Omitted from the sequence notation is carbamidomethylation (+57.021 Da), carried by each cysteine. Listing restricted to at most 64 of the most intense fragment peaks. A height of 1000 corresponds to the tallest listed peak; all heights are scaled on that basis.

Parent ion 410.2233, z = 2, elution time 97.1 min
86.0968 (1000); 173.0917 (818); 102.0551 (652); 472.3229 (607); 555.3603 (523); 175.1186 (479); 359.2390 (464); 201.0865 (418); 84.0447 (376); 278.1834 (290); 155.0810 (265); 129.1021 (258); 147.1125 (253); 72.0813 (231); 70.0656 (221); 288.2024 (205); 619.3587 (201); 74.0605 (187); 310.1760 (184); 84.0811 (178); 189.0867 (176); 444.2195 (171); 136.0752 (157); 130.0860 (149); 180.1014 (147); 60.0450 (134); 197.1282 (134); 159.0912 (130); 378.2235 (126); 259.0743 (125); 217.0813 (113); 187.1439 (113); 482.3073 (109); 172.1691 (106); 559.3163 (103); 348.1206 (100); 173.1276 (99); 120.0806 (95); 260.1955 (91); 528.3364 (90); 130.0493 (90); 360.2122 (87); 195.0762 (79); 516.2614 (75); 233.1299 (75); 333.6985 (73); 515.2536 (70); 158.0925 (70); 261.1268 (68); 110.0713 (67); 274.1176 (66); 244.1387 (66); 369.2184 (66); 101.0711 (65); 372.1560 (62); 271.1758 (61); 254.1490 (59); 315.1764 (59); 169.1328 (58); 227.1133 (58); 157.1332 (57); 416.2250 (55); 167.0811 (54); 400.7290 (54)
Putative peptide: AEM[Oxidation]LAIR 99%
Modified residues: oxidation on M3
Error: +0.0 ppm
From protein: Ran-specific GTPase-activating protein (ranbp1, Q6NWK3)
Location: 135-141
Taxon: Danio rerio
Observed mass: 818.432 Da
Order not fixed by the main ion series: A1-E2
Peaks accounted for: 175.1186 = y1 | 288.2024 = y2 | 359.2390 = y3 | 472.3229 = y4 | 619.3587 = y5 | 201.0865 = b2 | 348.1206 = b3 | 158.0925 = y1-17 | 271.1758 = y2-17 | 555.3603 = y5-64 | 173.0917 = a2 | 378.2235 = prec-64^2+ | 84.0447 = E-18 immonium | 86.0968 = L/I immonium | 102.0551 = E immonium

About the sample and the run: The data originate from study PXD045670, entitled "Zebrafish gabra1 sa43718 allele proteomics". Sample organism: Danio rerio. Conditions of this sample: material: whole brain homogenate. The peptides result from digestion with trypsin. Data acquired on Q Exactive.